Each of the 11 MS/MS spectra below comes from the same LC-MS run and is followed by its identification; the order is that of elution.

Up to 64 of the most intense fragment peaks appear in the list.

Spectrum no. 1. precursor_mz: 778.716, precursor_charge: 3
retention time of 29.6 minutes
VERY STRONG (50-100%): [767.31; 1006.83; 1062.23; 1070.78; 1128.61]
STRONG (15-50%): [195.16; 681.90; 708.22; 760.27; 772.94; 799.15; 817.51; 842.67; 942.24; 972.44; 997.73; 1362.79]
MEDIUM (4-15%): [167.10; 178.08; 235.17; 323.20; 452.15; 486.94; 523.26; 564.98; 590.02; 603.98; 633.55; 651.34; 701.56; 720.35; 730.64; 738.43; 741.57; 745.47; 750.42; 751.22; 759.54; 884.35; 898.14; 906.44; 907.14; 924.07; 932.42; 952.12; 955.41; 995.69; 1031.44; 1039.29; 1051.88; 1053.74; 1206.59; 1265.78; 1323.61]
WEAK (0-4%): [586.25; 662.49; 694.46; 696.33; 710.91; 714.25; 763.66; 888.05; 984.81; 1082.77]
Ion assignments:
a2+ 167.10
b2+ 195.16
b3+ 323.20
b4+ 452.15
b9++ 486.94
b5+ 523.26
y10++ 564.98
b11++ 603.98
y11++ 633.55
b6+ 651.34
y12++ 681.90
y19-H2O+++ 708.22
b7-H2O+ 720.35
b7+ 738.43
y13-H2O++ 741.57
b14++ 759.54
precursor-H2O+++ 772.94
y14++ 799.15
y7+ 817.51
y15++ 842.67
b16++ 888.05
y16++ 906.44
y8+ 932.42
y17++ 942.24
b17++ 952.12
b9-NH3+ 955.41
b9+ 972.44
y18-H2O++ 997.73
y18++ 1006.83
y19++ 1070.78
y10+ 1128.61
b11+ 1206.59
y11+ 1265.78
y12+ 1362.79
Putative IDs:
1. GHQEAQSPHPHPVDQEKTVGR | 0.99

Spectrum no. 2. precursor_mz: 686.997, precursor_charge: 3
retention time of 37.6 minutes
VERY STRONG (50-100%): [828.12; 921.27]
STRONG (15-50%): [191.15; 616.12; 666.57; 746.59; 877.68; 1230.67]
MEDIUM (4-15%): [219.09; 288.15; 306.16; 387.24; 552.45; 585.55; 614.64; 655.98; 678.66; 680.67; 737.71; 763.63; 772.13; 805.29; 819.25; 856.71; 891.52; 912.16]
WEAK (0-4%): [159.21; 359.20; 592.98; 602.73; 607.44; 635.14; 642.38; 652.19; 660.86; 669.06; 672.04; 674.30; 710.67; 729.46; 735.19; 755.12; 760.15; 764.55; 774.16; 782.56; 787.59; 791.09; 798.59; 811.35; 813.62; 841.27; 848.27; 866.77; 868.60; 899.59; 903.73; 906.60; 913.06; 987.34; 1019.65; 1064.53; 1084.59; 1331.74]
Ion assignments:
a2+ 191.15
b2+ 219.09
b3-H2O+ 288.15
b3+ 306.16
b4-H2O+ 387.24
y16+++ 614.64
y11++ 616.12
y12++ 666.57
y13++ 746.59
b13++ 755.12
b7-H2O+ 811.35
y14++ 828.12
y15++ 877.68
y8+ 891.52
b16++ 906.60
y16-H2O++ 912.16
y16++ 921.27
y9+ 1019.65
y11+ 1230.67
y12+ 1331.74
Putative IDs:
1. SMSVYC(cam)TPNKPSRTAMTK | 0.99

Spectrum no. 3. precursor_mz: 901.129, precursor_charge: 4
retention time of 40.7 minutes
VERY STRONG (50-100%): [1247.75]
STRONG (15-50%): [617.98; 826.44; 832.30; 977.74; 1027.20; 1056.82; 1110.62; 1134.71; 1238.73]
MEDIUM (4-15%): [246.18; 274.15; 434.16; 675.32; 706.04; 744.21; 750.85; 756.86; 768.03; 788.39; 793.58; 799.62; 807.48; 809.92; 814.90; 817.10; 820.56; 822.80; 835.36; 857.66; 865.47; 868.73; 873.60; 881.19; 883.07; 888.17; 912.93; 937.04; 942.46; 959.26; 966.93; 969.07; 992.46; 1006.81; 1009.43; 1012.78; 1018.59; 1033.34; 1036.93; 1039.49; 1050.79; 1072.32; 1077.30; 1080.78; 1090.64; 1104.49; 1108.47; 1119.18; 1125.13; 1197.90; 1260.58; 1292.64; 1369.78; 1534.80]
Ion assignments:
a2+ 246.18
b2+ 274.15
b3+ 434.16
y9++ 617.98
y10++ 675.32
y19+++ 756.86
y12++ 768.03
y21-H2O+++ or y21-NH3+++ 826.44
y21+++ 832.30
y16++ 977.74
b9+ 1009.43
y17++ 1027.20
y28+++ 1056.82
y18++ 1077.30
y29-H2O+++ or y29-NH3+++ 1104.49
b10+ 1108.47
y29+++ 1110.62
y19++ 1134.71
y21-H2O++ 1238.73
y21++ 1247.75
y12+ 1534.80
Putative IDs:
1. C(cam)IC(cam)PSSC(cam)SGVPENTVC(cam)GSDGKDYRSEC(cam)HLNR | 0.90

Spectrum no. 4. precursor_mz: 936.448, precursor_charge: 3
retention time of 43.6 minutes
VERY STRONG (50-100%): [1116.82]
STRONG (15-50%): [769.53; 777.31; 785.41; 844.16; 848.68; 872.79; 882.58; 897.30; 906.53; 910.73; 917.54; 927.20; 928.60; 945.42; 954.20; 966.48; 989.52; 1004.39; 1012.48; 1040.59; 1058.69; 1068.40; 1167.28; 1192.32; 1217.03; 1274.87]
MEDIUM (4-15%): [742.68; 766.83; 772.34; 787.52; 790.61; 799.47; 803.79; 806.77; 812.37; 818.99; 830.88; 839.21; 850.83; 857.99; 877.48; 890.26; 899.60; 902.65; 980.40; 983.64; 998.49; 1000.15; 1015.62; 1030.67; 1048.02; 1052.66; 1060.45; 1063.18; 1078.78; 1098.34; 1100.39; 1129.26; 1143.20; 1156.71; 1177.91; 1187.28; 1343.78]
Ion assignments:
y8+ 785.41
y9+ 882.58
y10+ 983.64
y11+ 1040.59
y23++ 1116.82
y24++ 1167.28
y26++ 1274.87
y14+ 1343.78
Putative IDs:
1. MQNTTPSASPNTSFTSDGTPSPAGGIKR | 0.90

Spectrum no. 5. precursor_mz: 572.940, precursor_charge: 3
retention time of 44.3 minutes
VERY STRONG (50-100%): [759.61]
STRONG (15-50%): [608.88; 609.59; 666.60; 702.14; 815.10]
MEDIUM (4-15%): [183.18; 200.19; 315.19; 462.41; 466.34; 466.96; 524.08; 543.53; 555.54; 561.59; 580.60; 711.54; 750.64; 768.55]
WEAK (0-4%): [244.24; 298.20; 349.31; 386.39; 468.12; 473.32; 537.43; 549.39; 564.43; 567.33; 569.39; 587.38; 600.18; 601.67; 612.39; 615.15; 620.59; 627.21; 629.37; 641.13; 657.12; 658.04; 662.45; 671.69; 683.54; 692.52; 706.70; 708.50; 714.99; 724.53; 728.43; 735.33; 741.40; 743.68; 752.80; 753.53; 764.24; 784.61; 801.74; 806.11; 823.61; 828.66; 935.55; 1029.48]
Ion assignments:
b2-NH3+ 183.18
b2+ 200.19
b3-NH3+ 298.20
b3+ 315.19
y9++ 466.34
y10++ 524.08
y16-H2O+++ 543.53
b12-H2O++ 564.43
y11++ 580.60
y12++ or b13++ 608.88
y6-NH3+ 612.39
y6+ 629.37
y13++ 666.60
y7-NH3+ 683.54
y14++ 702.14
y15++ 759.61
Putative IDs:
1. AQDADGLDC(cam)AAGAIRGR | 0.99

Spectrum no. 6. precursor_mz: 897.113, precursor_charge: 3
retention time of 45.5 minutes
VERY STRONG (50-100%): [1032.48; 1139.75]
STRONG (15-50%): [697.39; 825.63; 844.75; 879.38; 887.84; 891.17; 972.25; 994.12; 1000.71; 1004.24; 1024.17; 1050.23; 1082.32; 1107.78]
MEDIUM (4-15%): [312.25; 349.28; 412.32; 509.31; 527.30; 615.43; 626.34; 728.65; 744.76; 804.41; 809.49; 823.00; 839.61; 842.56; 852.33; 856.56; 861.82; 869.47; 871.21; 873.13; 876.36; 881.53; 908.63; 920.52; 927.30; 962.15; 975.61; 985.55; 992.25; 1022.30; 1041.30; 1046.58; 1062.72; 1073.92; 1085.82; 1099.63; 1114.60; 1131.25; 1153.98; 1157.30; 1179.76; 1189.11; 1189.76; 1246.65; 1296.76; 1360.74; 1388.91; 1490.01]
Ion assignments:
b5+ 412.32
b6-H2O+ 509.31
b6+ or y4-NH3+ 527.30
y5+ 615.43
b7+ 626.34
y6+ 728.65
y12++ 744.76
y13++ 809.49
y21+++ 825.63
y7+ 856.56
b17-H2O++ 908.63
y8+ 985.55
y16++ 1004.24
y17++ 1032.48
y18++ 1082.32
y9+ 1099.63
y19++ 1139.75
y20++ 1189.11
y10+ 1246.65
y11+ 1360.74
Putative IDs:
1. TGGPVDVGPEYEKNM(ox)NEQIAKLQR | 0.99

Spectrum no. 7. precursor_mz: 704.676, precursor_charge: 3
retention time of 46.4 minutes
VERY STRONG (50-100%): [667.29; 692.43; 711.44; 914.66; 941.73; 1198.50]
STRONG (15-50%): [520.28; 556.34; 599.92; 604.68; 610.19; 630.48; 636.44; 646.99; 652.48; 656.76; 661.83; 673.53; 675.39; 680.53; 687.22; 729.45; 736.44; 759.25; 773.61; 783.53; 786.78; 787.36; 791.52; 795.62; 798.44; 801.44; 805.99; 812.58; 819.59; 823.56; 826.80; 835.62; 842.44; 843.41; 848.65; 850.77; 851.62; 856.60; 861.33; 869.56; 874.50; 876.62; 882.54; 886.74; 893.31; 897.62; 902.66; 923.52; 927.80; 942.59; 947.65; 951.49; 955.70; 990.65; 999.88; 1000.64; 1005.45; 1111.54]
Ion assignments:
y4+ 520.28
y9++ 556.34
y10++ 599.92
b6-H2O+ 636.44
y17+++ 667.29
y6-NH3+ 675.39
y6+ 692.43
b7-H2O+ 783.53
y7+ 791.52
b7+ 801.44
b8-NH3+ 897.62
b8+ 914.66
y8+ 951.49
y9+ 1111.54
y10+ 1198.50
Putative IDs:
1. IGIQKNFISC(cam)C(cam)VGDGC(cam)KR | 0.99

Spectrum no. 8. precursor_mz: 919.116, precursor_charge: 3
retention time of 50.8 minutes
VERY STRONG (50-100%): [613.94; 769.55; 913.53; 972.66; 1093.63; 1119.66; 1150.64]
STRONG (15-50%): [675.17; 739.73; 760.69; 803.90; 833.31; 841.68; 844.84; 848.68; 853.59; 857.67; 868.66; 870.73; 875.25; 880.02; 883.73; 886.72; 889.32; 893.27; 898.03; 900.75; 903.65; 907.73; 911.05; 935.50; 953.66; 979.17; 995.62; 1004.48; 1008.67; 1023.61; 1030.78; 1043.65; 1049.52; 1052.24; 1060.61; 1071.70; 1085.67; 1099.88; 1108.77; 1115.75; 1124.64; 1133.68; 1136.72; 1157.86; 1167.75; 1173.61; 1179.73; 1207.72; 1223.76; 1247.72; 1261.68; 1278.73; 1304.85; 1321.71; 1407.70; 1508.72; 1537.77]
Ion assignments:
b12++ 675.17
b13++ 739.73
y6+ 769.55
b8+ 857.67
y7+ 868.66
precursor-H2O+++ 913.53
b9+ 972.66
y17++ 1023.61
y9+ 1093.63
b10+ 1119.66
y10+ 1150.64
y20++ 1157.86
b22++ 1223.76
b11+ 1247.72
y11+ 1278.73
y12+ 1407.70
y13+ 1508.72
Putative IDs:
1. SRVVGNPFDFKTEQGPQVDESQYK | 0.99

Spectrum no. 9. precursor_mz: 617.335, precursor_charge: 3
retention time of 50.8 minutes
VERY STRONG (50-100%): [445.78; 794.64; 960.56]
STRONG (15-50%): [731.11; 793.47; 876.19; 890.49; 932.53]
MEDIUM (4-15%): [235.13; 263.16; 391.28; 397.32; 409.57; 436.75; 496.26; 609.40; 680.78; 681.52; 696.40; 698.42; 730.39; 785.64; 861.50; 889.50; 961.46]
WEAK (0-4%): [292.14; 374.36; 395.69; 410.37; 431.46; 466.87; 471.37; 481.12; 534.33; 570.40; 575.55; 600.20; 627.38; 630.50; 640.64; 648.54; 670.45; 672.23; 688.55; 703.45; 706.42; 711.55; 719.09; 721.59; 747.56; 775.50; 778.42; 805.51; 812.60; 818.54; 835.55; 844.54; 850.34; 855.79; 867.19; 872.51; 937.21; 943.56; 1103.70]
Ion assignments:
a2+ 235.13
b2+ 263.16
y7++ 397.32
y4+ 496.26
y5+ 609.40
y12++ 630.50
y6+ 696.40
y14++ or b6-NH3+ 730.39
b6+ 747.56
y7-H2O+ 775.50
y15-H2O++ 785.64
y7+ 793.47
y15++ 794.64
b7+ 818.54
a8+ 861.50
y16++ 876.19
b8+ 889.50
y8+ 890.49
a9+ 932.53
b9+ 960.56
y11+ 1103.70
Putative IDs:
1. VYQVTRAAAPPSLSSFR | 0.99

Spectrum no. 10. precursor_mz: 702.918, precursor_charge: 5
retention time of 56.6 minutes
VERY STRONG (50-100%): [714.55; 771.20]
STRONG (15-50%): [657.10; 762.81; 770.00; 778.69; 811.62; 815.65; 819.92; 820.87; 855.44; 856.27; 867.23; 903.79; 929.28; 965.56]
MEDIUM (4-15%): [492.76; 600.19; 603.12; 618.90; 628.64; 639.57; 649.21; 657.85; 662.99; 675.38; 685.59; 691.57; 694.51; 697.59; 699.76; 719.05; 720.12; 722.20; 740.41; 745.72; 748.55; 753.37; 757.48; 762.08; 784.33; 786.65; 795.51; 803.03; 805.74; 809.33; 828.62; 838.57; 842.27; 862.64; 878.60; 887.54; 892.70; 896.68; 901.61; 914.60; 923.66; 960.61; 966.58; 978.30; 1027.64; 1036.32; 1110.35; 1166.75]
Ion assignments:
y5-NH3+ or y18+++ 740.41
y5+ 757.48
y19+++ or b14++ 778.69
y13++ 819.92
y14++ 855.44
b16++ 901.61
y15++ 929.28
y17++ 1036.32
Putative IDs:
1. IKASEGM(ox)NNGC(cam)DFDVFAVINNNTPEEHRC(cam)R | 0.90

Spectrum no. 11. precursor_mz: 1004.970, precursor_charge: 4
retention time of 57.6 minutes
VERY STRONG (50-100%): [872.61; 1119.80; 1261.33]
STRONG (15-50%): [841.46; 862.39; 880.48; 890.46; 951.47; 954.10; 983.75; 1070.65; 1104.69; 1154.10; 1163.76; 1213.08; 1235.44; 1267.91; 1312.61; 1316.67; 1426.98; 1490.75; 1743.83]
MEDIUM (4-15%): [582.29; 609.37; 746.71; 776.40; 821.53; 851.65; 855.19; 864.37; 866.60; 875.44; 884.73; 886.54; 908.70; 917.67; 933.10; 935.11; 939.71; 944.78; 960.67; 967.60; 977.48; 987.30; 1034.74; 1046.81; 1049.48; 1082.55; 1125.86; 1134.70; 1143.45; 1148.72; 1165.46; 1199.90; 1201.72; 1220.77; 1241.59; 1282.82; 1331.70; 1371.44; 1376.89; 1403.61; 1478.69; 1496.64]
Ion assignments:
y5+ 609.37
y7+ 821.53
b9-H2O+ 862.39
y17++ 872.61
b9+ 880.48
y18++ 954.10
b10+ 977.48
y10+ 1082.55
y21++ 1119.80
b12+ 1165.46
y24++ 1261.33
y12+ 1316.67
b14-H2O+ 1331.70
y13+ 1403.61
y27++ 1426.98
b15-H2O+ 1478.69
y14+ 1490.75
b15+ 1496.64
y17+ 1743.83
Putative IDs:
1. QSSASGYQAPSTPSFPVSPAYYPGVSSPHSSSPDSAIYR | 0.90

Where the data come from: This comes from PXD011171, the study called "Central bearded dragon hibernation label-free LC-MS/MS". The sample analysed here came from Pogona vitticeps. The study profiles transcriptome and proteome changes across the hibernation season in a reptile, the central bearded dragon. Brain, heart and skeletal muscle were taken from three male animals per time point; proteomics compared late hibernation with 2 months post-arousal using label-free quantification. The proteins were cleaved with trypsin. The spectra were recorded on Orbitrap Fusion Lumos. Expect fragment mass errors of up to 0.5 m/z.